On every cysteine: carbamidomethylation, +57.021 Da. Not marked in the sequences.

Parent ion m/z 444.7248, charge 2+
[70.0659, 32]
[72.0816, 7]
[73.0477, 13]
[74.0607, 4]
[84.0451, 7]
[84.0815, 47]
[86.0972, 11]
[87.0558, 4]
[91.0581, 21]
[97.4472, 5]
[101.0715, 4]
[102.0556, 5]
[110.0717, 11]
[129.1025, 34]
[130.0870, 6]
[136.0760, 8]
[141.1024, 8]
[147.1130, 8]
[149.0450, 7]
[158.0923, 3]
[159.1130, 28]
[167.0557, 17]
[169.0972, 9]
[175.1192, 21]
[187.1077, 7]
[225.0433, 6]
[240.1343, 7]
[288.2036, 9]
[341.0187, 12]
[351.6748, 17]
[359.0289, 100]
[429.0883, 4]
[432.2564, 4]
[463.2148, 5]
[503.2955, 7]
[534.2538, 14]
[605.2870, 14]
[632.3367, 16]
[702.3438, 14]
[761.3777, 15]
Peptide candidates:
1. SVPAASGGDK (firm, 99%)
PTMs: none; Error: +0.2 ppm; Explained intensity: 44%; Backbone bonds with an ion: 5 of 9; From protein: Neurabin-2 (Ppp1r9b, Q6R891); Protein positions: 154-163; Species: Mus musculus
Assignments: 70.07 -> imm P, 72.08 -> imm V, 84.08 -> imm K-NH3, 129.10 -> y1-H2O, 130.09 -> y1-NH3, 147.11 -> y1, 159.11 -> a2, 169.10 -> b2-H2O, 187.11 -> b2, 240.13 -> internal-PAA, 351.67 -> y8^2, 463.21 -> y5, 534.25 -> y6, 605.29 -> y7, 702.34 -> y8

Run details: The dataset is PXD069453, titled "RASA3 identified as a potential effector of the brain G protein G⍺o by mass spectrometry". Biological source: Mus musculus. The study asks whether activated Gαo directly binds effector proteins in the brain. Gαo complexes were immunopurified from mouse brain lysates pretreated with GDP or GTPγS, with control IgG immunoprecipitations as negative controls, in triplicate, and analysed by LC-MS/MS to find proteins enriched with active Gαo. Recorded for this sample: material: whole brain lysate immunoprecipitate; treatment: anti-Gαo IP, GDP; dose: 100 µM nucleotide; extract: gel plug in-gel tryptic digest. The proteins underwent trypsin digestion. Measured on Q Exactive Plus (HCD).